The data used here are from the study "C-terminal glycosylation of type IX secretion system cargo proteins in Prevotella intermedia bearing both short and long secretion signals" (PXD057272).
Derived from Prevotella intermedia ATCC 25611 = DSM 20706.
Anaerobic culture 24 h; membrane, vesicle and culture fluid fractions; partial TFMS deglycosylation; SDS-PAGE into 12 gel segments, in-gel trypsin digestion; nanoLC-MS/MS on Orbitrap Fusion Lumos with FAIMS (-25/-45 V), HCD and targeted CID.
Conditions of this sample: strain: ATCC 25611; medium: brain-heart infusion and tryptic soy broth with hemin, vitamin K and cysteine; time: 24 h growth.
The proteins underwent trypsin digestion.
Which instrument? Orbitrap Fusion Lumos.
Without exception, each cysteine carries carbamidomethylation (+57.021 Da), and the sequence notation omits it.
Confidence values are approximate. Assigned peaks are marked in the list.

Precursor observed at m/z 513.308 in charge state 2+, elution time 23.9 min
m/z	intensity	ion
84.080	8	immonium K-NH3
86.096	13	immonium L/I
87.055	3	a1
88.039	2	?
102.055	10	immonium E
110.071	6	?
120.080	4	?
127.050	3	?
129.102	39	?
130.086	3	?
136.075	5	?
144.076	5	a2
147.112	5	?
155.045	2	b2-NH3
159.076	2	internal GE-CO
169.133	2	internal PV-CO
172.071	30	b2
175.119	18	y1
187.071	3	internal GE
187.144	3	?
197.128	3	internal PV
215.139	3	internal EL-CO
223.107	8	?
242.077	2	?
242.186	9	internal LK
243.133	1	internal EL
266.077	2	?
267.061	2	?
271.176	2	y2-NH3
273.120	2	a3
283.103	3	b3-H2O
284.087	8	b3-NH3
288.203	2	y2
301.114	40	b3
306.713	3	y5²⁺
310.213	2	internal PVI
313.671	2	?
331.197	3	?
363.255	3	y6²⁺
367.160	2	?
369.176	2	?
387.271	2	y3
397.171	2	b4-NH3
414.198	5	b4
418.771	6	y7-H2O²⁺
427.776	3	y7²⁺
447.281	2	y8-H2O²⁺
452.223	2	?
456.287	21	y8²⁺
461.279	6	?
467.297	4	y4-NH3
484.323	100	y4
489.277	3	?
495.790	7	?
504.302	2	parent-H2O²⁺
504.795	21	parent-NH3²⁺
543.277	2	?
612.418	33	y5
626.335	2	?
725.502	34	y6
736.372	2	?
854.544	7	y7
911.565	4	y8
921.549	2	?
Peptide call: NGELKPVIR, secure
Molecular formula: C45H80N14O13 | Calculated mass: 1024.6029 Da | Bond coverage: 8 of 8 | Protein: Pyrophosphate--fructose 6-phosphate 1-phosphotransferase (pfp, A0A2M8TLD3) | Organism: Prevotella intermedia | Neutral mass: 1024.601 Da